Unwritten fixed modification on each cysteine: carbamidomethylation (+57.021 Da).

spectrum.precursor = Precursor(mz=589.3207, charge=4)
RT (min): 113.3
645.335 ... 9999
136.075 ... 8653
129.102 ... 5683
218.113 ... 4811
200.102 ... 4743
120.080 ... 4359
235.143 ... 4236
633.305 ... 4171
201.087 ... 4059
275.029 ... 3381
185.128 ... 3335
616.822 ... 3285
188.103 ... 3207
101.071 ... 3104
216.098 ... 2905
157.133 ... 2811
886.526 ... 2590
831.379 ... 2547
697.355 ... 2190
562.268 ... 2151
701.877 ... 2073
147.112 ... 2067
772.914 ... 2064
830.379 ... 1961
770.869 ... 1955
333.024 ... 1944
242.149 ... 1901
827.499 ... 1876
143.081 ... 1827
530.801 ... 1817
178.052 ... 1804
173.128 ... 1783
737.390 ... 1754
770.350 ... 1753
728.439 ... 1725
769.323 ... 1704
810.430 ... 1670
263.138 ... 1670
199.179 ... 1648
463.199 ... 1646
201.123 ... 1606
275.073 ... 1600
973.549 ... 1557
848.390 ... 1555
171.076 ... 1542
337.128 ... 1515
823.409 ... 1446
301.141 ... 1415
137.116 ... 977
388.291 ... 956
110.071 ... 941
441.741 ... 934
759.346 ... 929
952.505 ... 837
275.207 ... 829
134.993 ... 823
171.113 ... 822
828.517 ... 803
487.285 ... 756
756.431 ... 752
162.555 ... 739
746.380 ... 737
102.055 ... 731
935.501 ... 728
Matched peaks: {"y1 +K": 147.11, "y2 +K": 275.21, "y3 +I": 388.29, "y8": 886.53, "y9²⁺ +S": 487.29, "y10²⁺ +S": 530.80, "y12²⁺ +GN(deam)": 616.82, "y13²⁺ +G": 645.34, "y14²⁺ +L": 701.88, "y15²⁺ +A": 737.39, "y16²⁺ +A": 772.91, "b2 +YV": 263.14, "b6": 697.36, "b7 +L": 810.43, "b9 +AA": 952.51, "y1-H2O": 129.10, "a2": 235.14, "internal-ALG": 242.15, "immonium Y": 136.08}
Peptide call: YVASYLLAALGGN(deam)SSPSAKDIKK (99%)
Molecular formula: C106H172N26O34
Calculated monoisotopic mass: 2353.2529 Da
Share of listed intensity explained: 38%
Protein's organism: Homo sapiens

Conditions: The sample is from Homo sapiens. Sample conditions: material: UPS1 protein standard spike-in; dose: 100 fmol UPS1; method: Q Exactive shotgun LC-MS/MS. The enzyme used for digestion was trypsin. How were the ions fragmented? By HCD.